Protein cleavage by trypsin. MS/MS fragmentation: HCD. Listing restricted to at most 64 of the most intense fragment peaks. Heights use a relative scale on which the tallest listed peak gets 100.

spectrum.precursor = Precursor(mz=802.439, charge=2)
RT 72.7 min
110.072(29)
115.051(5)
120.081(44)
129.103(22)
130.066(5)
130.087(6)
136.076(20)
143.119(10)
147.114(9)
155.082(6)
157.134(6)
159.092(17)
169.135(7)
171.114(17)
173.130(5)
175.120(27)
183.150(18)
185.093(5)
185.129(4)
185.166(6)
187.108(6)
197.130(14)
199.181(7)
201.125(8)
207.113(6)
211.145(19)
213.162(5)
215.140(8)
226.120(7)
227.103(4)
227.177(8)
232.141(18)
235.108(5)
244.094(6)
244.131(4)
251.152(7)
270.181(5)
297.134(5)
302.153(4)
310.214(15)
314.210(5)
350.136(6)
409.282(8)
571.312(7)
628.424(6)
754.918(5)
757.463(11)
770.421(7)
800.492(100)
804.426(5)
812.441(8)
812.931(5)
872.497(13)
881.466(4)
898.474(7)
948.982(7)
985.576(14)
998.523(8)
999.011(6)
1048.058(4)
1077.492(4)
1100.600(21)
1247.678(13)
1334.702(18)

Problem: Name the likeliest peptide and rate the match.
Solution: LGVSFDLDEVQLIR (confidence 0.99)

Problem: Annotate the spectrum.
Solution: y1 (175.120), y5 (628.424), y6 (757.463), y7 (872.497), y8 (985.576), y9 (1100.600), y10 (1247.678), y11 (1334.702), b2 (171.114), b3 (270.181), a2 (143.119), internal GVS-18 (226.120), internal GVS (244.131), internal SFD (350.136), immonium F (120.081)

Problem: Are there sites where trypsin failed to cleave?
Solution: Zero missed sites.